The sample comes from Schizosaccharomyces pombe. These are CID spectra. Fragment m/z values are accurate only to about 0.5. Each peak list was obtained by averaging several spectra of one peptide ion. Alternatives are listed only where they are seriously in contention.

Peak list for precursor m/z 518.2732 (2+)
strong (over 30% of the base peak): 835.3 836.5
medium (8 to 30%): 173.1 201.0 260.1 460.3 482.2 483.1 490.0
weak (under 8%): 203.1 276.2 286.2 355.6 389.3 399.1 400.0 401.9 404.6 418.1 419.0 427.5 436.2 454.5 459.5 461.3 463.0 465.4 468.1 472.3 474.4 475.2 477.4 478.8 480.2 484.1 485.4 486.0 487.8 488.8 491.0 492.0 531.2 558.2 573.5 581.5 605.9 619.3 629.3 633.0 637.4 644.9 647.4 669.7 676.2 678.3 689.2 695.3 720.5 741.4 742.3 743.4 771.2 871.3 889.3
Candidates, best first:
1. TVDM(+15.99)IALEK 99%
Calculated mass: 1034.5318 Da
Share of listed intensity explained: 38%
Backbone bonds with an ion: 6 of 8
Protein match: Protein arginine N-methyltransferase skb1 (skb1, P78963)
Fragment assignments: 276.2 -> y2, 389.3 -> y3, 460.3 -> y4, 573.5 -> y5, 720.5 -> y6, 835.3 -> y7, 201.0 -> b2, 647.4 -> b6, 558.2 -> b5-H2O, 629.3 -> b6-H2O, 173.1 -> a2